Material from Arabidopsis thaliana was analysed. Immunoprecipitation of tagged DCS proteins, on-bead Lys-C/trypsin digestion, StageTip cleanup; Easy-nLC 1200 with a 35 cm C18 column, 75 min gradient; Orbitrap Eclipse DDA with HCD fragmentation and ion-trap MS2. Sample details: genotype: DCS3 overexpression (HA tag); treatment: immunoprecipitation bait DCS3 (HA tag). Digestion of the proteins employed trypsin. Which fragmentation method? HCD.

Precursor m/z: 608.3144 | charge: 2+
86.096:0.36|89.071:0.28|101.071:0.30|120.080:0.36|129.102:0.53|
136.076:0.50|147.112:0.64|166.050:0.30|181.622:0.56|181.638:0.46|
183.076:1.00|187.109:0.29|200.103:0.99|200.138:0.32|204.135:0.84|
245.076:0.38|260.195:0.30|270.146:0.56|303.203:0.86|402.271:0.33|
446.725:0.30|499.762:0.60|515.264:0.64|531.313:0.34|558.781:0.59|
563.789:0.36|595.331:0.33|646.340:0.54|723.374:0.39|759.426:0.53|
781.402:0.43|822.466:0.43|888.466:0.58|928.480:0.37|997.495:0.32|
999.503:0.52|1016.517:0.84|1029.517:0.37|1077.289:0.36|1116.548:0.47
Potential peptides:
  AQQELDEVVGK (prob. 99%)
Modified residues: none; Formula: C51H86N14O20; Mass error: -0.0 ppm; Backbone bonds with an ion: 9 of 10; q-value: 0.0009; Order taken from the database: A1-Q2
Ion assignments:
  147.112 y1
  204.135 y2
  303.203 y3
  402.271 y4
  531.313 y5
  646.340 y6
  759.426 y7
  888.466 y8
  1016.517 y9
  200.103 b2
  129.102 y1-H2O
  187.109 y2-NH3
  999.503 y9-NH3
  499.762 y9-H2O++
  563.789 y10-H2O++
  183.076 b2-NH3
  245.076 int DE
  86.096 immonium L/I
  101.071 immonium Q